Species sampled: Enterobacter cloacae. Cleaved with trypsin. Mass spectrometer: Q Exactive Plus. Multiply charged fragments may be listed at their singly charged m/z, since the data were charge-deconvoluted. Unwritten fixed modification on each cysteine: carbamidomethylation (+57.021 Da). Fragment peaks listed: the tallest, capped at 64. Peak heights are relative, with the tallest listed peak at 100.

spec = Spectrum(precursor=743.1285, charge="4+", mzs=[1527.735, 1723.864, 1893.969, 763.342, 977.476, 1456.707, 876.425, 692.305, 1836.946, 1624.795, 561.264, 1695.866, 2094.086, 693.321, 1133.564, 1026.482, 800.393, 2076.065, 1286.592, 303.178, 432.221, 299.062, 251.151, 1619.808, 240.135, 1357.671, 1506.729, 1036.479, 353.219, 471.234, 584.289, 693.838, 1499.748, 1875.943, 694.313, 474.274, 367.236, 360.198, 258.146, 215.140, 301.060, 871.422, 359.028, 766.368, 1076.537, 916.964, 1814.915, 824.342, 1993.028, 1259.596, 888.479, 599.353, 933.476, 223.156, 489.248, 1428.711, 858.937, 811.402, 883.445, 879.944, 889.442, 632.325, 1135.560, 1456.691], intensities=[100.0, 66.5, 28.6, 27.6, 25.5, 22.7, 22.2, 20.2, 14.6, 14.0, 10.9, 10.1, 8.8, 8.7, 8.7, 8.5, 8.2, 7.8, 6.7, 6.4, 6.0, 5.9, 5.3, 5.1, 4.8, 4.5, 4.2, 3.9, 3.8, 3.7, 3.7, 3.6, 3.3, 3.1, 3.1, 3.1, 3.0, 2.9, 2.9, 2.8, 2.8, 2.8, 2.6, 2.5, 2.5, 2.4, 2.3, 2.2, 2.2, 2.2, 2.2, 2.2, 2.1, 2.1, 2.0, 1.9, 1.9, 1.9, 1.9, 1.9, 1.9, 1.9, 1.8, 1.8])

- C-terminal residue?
  Arginine [R].

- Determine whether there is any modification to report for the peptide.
  No, none to report.

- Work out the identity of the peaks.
  303.178,y2
432.221,y3
561.264,y4
692.305,y5
763.342,y6
876.425,y7
977.476,y8
1076.537,y9
1133.564,y10
251.151,b2
1026.482,b8
1286.592,b10
1456.707,b12
1527.735,b13
1624.795,b14
1723.864,b15
1836.946,b16
1893.969,b17
1993.028,b18
2094.086,b19
1875.943,b17-H2O
2076.065,b19-H2O
223.156,a2
1428.711,a12
1499.748,a13
1695.866,a15
215.140,internal TL
240.135,internal AAP
258.146,internal GVT
367.236,internal PVLG

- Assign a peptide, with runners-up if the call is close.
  {"HLEFFNTHPYVAAPVLGVTLAMEEQR": 0.99}